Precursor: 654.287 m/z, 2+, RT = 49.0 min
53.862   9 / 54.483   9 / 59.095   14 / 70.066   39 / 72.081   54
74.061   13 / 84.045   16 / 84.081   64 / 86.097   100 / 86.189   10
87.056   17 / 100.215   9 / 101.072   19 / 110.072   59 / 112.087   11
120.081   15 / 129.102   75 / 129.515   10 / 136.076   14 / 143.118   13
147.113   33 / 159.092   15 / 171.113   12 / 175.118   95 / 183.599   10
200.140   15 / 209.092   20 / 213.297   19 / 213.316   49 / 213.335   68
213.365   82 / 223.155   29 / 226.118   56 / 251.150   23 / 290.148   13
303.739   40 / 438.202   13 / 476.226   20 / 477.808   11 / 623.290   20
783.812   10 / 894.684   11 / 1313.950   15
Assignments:
mz,ion
175.118,y1 +R
290.148,y2 +D
476.226,y3 +W
623.290,y4 +F
438.202,b4-NH3
84.045,a1
74.061,imm. T
84.081,imm. K-NH3
87.056,imm. N
101.072,imm. Q
112.087,imm. R-NH3
120.081,imm. F
159.092,imm. W
First choice: (pyro)-QTNKDDFWDR
Confidence: probable, 90%
Calculated monoisotopic mass: 1306.5578 Da | Explained intensity: 26% | Backbone bonds with an ion: 4 of 9 | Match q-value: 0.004 | Protein's organism: Fructobacillus tropaeoli | Observed mass: 1306.559 Da

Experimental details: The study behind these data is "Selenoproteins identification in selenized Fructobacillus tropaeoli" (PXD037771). organism=Fructobacillus tropaeoli. Experimental condition: strain: CRL 2034; material: cell-free extract; medium: MRSf; time: 24 h growth; extract: size-exclusion chromatography selenium peak fraction, trypsin digest. The proteins underwent trypsin digestion. Recorded with HCD fragmentation (instrument: Q Exactive HF).